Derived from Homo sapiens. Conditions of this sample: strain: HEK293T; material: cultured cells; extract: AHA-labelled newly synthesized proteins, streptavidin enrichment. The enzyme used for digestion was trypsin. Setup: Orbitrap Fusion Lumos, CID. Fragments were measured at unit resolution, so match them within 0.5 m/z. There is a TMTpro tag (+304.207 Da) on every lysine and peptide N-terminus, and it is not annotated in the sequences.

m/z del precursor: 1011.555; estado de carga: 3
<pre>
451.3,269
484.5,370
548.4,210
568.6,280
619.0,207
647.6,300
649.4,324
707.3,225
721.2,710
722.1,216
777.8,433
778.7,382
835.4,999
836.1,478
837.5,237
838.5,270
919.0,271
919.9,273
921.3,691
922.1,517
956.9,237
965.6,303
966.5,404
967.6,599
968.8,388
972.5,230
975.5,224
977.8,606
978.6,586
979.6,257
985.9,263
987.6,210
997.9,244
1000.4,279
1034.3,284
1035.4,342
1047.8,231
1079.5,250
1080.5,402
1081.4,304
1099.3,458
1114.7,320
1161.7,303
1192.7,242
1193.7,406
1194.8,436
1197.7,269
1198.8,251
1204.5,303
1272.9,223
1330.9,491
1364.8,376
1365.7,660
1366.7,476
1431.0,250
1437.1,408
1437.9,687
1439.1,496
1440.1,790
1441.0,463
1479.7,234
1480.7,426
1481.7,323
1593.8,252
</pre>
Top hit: KTEPATGFIDGDLIESFLDISR (firm, 99%)
Mods: only the fixed ones; Formula: C124[13C]14H220N28[15N]4O43; Intensity explained: 29%; Bonds covered: 12 of 21; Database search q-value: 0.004; From protein: DNA damage-binding protein 1 (DDB1, Q16531); Protein positions: 1081-1102; Measured neutral mass: 3031.643 Da
Assigned peaks: 484.5 b3++; 568.6 b5++; 619.0 b6++; 647.6 b7++; 721.2 b8++; 777.8 b9++; 837.5 y7+; 838.5 b2+; 921.3 b12++; 966.5 y8+; 967.6 b3+; 968.8 b3+ iso1; 977.8 b13++; 1034.3 b14++; 1079.5 y9+; 1192.7 y10+; 1364.8 y12+; 1479.7 y13+